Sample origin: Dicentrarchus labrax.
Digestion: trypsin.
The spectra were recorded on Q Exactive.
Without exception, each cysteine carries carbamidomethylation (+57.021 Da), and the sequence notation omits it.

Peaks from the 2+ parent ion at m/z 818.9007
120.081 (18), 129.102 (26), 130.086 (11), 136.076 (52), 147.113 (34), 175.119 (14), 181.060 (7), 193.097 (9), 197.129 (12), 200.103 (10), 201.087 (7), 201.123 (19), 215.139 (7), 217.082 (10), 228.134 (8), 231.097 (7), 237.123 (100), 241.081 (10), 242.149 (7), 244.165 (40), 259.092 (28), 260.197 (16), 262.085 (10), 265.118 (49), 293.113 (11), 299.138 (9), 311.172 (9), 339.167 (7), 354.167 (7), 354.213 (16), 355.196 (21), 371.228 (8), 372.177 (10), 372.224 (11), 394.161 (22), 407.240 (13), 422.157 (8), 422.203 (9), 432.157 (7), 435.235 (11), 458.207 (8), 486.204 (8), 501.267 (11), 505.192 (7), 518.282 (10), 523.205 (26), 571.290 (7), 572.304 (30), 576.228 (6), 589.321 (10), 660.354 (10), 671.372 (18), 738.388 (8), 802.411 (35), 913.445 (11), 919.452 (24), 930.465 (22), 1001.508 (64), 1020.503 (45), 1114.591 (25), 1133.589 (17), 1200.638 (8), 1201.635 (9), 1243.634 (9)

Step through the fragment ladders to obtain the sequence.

The precursor, m/z 818.9007 with charge state 2+, has neutral mass 1635.787 Da.

y ladder as read from the C-terminus, with water plus a proton (19.018) as the base:
y1 147.113: +128.095 = K
y2 244.165: +97.052 = P
y3 372.224: +128.059 = Q
y4 501.267: +129.043 = E
y5 572.304: +71.037 = A
y6 671.372: +99.068 = V
y7 802.411: +131.039 = M
y8 930.465: +128.054 = Q
y9 1001.508: +71.043 = A
y10 1114.591: +113.083 = L/I
y11 1243.634: +129.043 = E
Going from the last y ion to the whole peptide (MH+): 393.16 = a stretch of undetermined residues

With a proton (1.007) as the starting point, the b ladder from the N-terminus reads:
b2 265.118: +264.111 = possibly T + Y (order not shown)
b3 394.161: +129.043 = E
b4 523.205: +129.044 = E

Combined: [gap 264.111]EELAQMVAEQPK. These steps give only the mass of each gap. Leu and Ile weigh the same, so both are written L.

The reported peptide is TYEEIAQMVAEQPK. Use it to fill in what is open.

The gap of 264.111 is TY, calculated 264.111.
Its calculated mass is 1635.781 Da, and the precursor gives 1635.787.

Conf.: 0.99
Assigned peaks: 147.113 = y1, 244.165 = y2, 372.224 = y3, 501.267 = y4, 572.304 = y5, 671.372 = y6, 802.411 = y7, 930.465 = y8, 1001.508 = y9, 1114.591 = y10, 1243.634 = y11, 265.118 = b2, 394.161 = b3, 523.205 = b4, 129.102 = y1-H2O, 130.086 = y1-NH3, 354.213 = y3-H2O, 355.196 = y3-NH3, 913.445 = y8-NH3, 505.192 = b4-H2O, 237.123 = a2, 200.103 = internal-AQ, 201.087 = internal-AE, 231.097 = internal-EE-CO, 241.081 = internal-EE-H2O, 259.092 = internal-EE, 293.113 = internal-YE, 354.167 = internal-EEI-H2O, 372.177 = internal-EEI, 422.157 = internal-YEE, 136.076 = Y immonium